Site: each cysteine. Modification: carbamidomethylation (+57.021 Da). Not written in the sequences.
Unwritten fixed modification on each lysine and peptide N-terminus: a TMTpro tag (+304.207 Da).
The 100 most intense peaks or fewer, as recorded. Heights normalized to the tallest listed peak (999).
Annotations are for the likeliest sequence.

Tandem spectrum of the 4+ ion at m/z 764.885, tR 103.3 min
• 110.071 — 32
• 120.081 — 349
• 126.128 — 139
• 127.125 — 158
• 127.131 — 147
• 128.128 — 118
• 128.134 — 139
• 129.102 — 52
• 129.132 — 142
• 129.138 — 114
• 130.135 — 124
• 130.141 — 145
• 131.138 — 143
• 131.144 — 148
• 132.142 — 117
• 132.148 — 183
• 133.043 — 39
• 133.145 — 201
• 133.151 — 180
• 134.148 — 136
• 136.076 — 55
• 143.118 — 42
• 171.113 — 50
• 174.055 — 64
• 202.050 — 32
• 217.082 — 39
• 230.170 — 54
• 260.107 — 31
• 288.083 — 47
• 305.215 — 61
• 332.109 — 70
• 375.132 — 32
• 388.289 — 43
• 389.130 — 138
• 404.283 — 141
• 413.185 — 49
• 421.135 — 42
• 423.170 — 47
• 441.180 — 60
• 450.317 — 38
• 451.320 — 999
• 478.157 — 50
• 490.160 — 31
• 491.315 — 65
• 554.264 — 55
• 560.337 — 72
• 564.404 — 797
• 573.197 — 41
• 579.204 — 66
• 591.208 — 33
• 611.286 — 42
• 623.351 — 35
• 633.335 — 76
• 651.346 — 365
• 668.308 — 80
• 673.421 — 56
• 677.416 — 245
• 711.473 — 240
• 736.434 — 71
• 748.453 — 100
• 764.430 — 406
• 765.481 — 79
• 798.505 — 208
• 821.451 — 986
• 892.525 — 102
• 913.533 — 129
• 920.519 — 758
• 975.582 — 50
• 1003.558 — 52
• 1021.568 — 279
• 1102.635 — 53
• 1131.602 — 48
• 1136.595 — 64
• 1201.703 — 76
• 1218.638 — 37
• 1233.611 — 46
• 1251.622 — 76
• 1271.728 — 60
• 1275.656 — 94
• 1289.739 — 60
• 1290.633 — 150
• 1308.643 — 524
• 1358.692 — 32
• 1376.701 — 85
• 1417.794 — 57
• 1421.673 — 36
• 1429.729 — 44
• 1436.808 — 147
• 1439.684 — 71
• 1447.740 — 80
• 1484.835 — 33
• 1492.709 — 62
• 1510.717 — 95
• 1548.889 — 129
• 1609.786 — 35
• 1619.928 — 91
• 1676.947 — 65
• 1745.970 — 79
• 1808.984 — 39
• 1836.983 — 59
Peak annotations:
451.320: y1
564.404: y2
711.473: y3
798.505: y4
913.533: y5
1131.602: y6
1218.638: y7
1275.656: y8
1376.701: y9
1447.740: y10
404.283: b1
491.315: b2
651.346: b3
821.451: b5
920.519: b6
1021.568: b7
1136.595: b8
1251.622: b9
1308.643: b10
1439.684: b11
1510.717: b12
1609.786: b13
1358.692: y9-H2O
1429.729: y10-H2O
633.335: b3-H2O
1003.558: b7-H2O
1233.611: b9-H2O
1290.633: b10-H2O
1421.673: b11-H2O
1492.709: b12-H2O
623.351: a3
892.525: a6
143.118: internal-LG-CO
171.113: internal-LG
217.082: internal-TD
260.107: internal-GMA
288.083: internal-DDG
332.109: internal-TDD
375.132: internal-DGMA
389.130: internal-TDDG
421.135: internal-SW[+31.9898]D
478.157: internal-GSW[+31.9898]D
120.081: imm(F)
133.043: imm(C(cam))
305.215: intact tag
126.128: reporter ion
127.125: reporter ion
127.131: reporter ion
128.128: reporter ion
128.134: reporter ion
129.132: reporter ion
129.138: reporter ion
130.135: reporter ion
130.141: reporter ion
131.138: reporter ion
131.144: reporter ion
132.142: reporter ion
132.148: reporter ion
133.145: reporter ion
133.151: reporter ion
134.148: reporter ion
Peptide call: VSCLGVTDDGMAVATGSW[+31.9898]DSFLK
ID confidence: 0.90
Competing matches: n/a
Mods: dioxidation on W18
Molecular formula: C120[13C]14H212N28[15N]4O44S2
Theoretical neutral mass: 3055.5128 Da
Bonds covered: 21 of 22
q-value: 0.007
Neutral mass: 3055.511 Da
Order not shown by the fragments: L4-G5

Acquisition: Sample: Rattus norvegicus. Sample conditions: material: hippocampus; time: young adult (8 weeks old at start); tmt mix: ethanol gavage and water gavage rats; fraction: 4. Digestion enzyme: trypsin. For these measurements the instrument was Q Exactive HF.